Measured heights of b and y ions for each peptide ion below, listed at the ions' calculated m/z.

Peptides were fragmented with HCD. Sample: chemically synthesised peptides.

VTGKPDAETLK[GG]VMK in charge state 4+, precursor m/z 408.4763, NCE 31
• 147.113 [96] (y1)
• 201.123 [31] (b2)
• 242.150 [3] (b5^2+)
• 278.153 [70] (y2)
• 310.183 [5] (y4^2+)
• 366.725 [6] (y5^2+)
• 377.222 [65] (y3)
• 399.703 [3] (b8^2+)
• 417.249 [6] (y6^2+)
• 619.360 [100] (y4)
• 623.329 [19] (y10^2+)
• 669.357 [9] (b7)
• 687.376 [11] (y11^2+)
• 732.444 [33] (y5)
• 798.399 [17] (b8)
• 833.491 [32] (y6)
• 899.447 [10] (b9)
• 962.534 [5] (y7)
• 1012.531 [3] (b10)
• 1033.571 [5] (y8)
• 1148.598 [5] (y9)

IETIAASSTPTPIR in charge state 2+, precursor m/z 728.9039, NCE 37
• 175.119 [18] (y1)
• 243.134 [77] (b2)
• 344.182 [49] (b3)
• 385.256 [15] (y3)
• 457.266 [2] (b4)
• 528.303 [1] (b5)
• 583.356 [37] (y5)
• 684.404 [16] (y6)
• 771.436 [29] (y7)
• 858.468 [60] (y8)
• 929.505 [69] (y9)
• 1000.542 [100] (y10)
• 1113.626 [19] (y11)
• 1214.674 [20] (y12)
• 1343.717 [3] (y13)

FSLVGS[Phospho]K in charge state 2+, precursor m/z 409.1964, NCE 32
• 147.113 [33] (y1)
• 235.108 [100] (b2)
• 314.111 [4] (y2)
• 348.192 [8] (b3)
• 371.133 [10] (y3)
• 470.201 [21] (y4)
• 583.285 [23] (y5)
• 670.317 [33] (y6)

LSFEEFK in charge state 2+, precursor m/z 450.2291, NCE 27
• 147.113 [4] (y1)
• 201.123 [24] (b2)
• 294.181 [20] (y2)
• 350.171 [7] (y5^2+)
• 423.224 [9] (y3)
• 552.266 [15] (y4)
• 699.335 [73] (y5)
• 786.367 [100] (y6)

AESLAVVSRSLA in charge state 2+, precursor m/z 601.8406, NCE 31
• 201.087 [45] (b2)
• 203.139 [4] (y2)
• 288.119 [45] (b3)
• 290.171 [1] (y3)
• 401.203 [12] (b4)
• 446.272 [10] (y4)
• 457.259 [3] (b9^2+)
• 472.240 [16] (b5)
• 500.775 [1] (b10^2+)
• 533.304 [44] (y5)
• 571.309 [10] (b6)
• 632.373 [95] (y6)
• 670.377 [2] (b7)
• 731.441 [95] (y7)
• 802.478 [100] (y8)
• 913.510 [6] (b9)
• 915.562 [14] (y9)
• 1000.542 [13] (b10)
• 1002.594 [33] (y10)

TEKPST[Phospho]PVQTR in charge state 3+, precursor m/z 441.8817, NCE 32
• 175.119 [18] (y1)
• 231.098 [20] (b2)
• 276.167 [21] (y2)
• 300.677 [29] (y5^2+)
• 359.193 [6] (b3)
• 404.225 [100] (y3)
• 483.226 [8] (y8^2+)
• 503.294 [61] (y4)
• 547.274 [8] (y9^2+)
• 600.346 [65] (y5)